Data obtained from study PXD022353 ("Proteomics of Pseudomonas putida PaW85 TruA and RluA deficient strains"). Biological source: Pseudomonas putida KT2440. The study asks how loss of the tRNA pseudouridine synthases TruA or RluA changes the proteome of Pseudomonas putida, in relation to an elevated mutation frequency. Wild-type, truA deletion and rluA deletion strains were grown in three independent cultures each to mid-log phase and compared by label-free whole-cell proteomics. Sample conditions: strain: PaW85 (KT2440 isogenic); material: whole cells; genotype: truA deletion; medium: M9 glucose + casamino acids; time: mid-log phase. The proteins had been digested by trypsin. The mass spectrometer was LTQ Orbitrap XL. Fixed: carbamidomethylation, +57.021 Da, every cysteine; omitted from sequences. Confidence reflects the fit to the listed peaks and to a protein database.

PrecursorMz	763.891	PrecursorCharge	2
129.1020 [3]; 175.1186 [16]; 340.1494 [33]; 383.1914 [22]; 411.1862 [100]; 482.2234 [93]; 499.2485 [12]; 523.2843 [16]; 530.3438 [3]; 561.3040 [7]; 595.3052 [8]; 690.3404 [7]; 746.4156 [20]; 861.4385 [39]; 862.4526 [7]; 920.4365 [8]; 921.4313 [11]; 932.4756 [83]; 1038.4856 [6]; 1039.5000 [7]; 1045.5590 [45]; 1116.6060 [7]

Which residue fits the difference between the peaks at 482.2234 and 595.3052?
Gap 113.0818: leucine or isoleucine (L/I), residue mass 113.0841.

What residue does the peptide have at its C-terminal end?
Arginine (R).

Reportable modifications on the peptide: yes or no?
Yes, it has cyclisation to pyroglutamate on the N-terminus.

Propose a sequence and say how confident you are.
(pyro)-QLDAALADTDNLKR
Reliability: 0.99

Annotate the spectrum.
- 175.1186: y1
- 340.1494: b3
- 383.1914: a4
- 411.1862: b4
- 482.2234: b5
- 523.2843: y9²⁺
- 530.3438: y4
- 595.3052: b6
- 746.4156: y6
- 861.4385: y7
- 932.4756: y8
- 1045.5590: y9
- 1116.6060: y10

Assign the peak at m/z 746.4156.
The peak at m/z 746.4156 is the ion y6, which here means the last 6 residues (TDNLKR), charge 1+.

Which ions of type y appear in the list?
y1, y4, y6, y7, y8, y9 and y10.

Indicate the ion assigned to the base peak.
The signal at m/z 411.1862 is annotated b4: the first 4 residues (QLDA), charge 1+.

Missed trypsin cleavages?
Number missed: 1, directly after K13.